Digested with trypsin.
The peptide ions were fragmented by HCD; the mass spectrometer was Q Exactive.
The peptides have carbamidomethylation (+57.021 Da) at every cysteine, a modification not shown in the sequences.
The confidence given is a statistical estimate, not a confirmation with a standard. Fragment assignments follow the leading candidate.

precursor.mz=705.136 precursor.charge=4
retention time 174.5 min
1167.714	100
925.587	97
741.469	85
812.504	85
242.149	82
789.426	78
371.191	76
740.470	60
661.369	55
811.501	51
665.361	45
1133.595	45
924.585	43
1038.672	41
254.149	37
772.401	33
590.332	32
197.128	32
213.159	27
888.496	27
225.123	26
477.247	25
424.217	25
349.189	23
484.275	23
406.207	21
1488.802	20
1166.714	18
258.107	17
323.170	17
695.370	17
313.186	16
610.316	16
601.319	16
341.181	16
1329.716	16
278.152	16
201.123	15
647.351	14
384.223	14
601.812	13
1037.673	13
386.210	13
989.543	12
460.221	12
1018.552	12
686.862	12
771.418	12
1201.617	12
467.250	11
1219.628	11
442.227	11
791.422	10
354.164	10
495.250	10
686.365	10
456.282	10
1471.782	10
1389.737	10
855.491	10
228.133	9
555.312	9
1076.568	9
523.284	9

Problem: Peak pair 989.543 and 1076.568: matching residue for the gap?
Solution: Gap 87.025: serine (S), residue mass 87.032.

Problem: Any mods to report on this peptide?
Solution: Modifications to report: none.

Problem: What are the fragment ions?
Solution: 278.152: y2, 349.189: y3, 477.247: y4, 590.332: y5, 661.369: y6, 789.426: y7, 888.496: y8, 989.543: y9, 1076.568: y10, 1133.595: y11, 1329.716: y13, 665.361: y13(2+), 213.159: b2, 384.223: b4, 855.491: b8, 1018.552: b9, 1219.628: b11, 610.316: b11(2+), 1389.737: b13, 695.370: b13(2+), 1488.802: b14, 460.221: y4-NH3, 772.401: y7-NH3, 1201.617: b11-H2O, 686.365: b13-H2O(2+), 686.862: b13-NH3(2+), 1471.782: b14-NH3, 254.149: internal GVP, 313.186: internal QAI, 341.181: internal PVGS, 442.227: internal PVGST

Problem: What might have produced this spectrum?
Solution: VLNGLKETYNSLGVPVGSTVQAIQAMK [very strong, 99%]

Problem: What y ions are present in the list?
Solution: y2, y3, y4, y5, y6, y7, y8, y9, y10, y11 and y13.

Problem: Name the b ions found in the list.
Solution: b2, b4, b8, b9, b11, b13 and b14.

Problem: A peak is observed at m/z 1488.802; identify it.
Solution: The identity of the m/z 1488.802 peak is b14: the first 14 residues (VLNGLKETYNSLGV), charge 1+.

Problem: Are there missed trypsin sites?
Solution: Missed cleavage count: 1; located after K6.